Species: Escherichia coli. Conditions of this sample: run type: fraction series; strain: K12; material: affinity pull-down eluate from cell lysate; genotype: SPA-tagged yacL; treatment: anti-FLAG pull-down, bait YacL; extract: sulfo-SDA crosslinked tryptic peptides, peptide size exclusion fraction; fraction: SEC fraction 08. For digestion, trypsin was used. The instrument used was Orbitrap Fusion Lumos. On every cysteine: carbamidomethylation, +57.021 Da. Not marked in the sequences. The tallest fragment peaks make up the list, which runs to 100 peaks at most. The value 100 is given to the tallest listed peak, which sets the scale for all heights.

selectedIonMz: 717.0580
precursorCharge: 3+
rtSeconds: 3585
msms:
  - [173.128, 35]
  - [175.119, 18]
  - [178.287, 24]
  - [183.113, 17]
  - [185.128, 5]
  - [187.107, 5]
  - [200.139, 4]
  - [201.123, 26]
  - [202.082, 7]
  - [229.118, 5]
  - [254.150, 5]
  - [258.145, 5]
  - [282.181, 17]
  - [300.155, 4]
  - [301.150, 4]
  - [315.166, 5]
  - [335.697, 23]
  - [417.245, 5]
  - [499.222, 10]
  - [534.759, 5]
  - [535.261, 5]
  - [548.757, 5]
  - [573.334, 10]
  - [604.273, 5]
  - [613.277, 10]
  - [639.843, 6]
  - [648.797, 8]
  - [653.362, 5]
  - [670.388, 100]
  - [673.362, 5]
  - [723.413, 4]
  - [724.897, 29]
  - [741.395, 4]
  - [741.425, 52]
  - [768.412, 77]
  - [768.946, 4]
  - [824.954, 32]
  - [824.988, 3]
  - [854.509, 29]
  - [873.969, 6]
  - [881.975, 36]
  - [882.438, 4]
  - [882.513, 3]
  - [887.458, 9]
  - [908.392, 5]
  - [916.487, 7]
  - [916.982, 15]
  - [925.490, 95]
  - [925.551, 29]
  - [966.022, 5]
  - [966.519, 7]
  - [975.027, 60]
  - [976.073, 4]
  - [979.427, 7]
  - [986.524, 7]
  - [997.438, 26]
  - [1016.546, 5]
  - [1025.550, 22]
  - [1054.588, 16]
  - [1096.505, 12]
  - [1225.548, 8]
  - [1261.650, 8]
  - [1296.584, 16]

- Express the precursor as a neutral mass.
  Taking the proton mass 1.00728 off the m/z and then multiplying by 3 gives 2148.152 Da.

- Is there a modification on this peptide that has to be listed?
  No modification to report.

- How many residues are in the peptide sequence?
  Number of residues: 19.

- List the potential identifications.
  VTVSNLSGIFQVTEETIRR
Reliability: 0.99
Alternatives: none

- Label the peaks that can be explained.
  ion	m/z
a2	173.13
y1	175.12
b2-H2O	183.11
int(VS)	187.11
b2	201.12
int(SN)	202.08
int(LSG)	258.15
b3-H2O	282.18
int(VSN)	301.15
int(SNL)	315.17
y10++	639.84
y12++	724.90
y13++	768.41
y14++	824.95
y15++	881.98
y7-NH3	887.46
y16-H2O++	916.49
y16-NH3++	916.98
y16++	925.49
y17-H2O++	966.02
y17-NH3++	966.52
y17++	975.03
y8-NH3	986.52
y18-H2O++	1016.55
y18++	1025.55
y10-NH3	1261.65

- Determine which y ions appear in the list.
  y1, y10, y12, y13, y14, y15, y16, y17 and y18.

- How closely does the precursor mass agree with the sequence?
  Calculated m/z: 717.0586; error: -0.8 ppm.

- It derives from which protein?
  Uncharacterized HTH-type transcriptional regulator YdjF (ydjF, P77721), residues 20 to 38.